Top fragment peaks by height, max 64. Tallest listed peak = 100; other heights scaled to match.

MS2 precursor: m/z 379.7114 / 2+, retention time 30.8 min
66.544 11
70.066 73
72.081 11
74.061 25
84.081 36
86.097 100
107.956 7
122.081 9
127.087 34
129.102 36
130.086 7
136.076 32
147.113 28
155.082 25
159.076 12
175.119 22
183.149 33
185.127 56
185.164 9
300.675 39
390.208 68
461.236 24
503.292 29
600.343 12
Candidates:
* TGPLGGTR [95%]
Mods: none
Precursor mass error: -0.0 ppm
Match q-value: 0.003
Protein: Altered inheritance of mitochondria protein 21 (AIM21, P40563)
Residues: 494-501
Neutral mass: 757.408 Da
Order not shown by the fragments: T1-G2, G5-T7
Fragment matches:
* 86.097 = imm(L/I)
* 70.066 = imm(P)
* 390.208 = y_4
* 300.675 = y_6++
* 127.087 = internal-GP-CO
* 503.292 = y_5
* 155.082 = internal-GP
* 74.061 = a_1
* 175.119 = y_1
* 159.076 = b_2
* 600.343 = y_6

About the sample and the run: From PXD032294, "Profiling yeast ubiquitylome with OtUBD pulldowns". The sample comes from Saccharomyces cerevisiae. For digestion, trypsin was used. Instrument of acquisition: Q Exactive.